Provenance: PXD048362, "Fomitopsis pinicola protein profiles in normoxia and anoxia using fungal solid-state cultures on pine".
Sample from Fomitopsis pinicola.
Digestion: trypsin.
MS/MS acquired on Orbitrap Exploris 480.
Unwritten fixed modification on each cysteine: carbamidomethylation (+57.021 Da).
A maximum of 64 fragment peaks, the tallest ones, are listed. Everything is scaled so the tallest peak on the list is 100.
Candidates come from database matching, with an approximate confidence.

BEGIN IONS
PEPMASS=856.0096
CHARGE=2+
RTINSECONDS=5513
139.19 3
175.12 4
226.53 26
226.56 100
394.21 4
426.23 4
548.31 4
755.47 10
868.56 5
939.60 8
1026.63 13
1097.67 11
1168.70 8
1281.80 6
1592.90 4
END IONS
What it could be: {"ATVSALAASALPSLVLAR": "90%"}
Modified residues: none | Matched intensity: 31% | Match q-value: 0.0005 | Measured neutral mass: 1710.005 Da | Peptide ends: one end was not made by the enzyme | Stretches of unproven order: A1-A5, P12-A17
Fragment assignments: 175.12 [y1] | 755.47 [y7] | 868.56 [y8] | 939.60 [y9] | 1026.63 [y10] | 1097.67 [y11] | 1168.70 [y12] | 1281.80 [y13]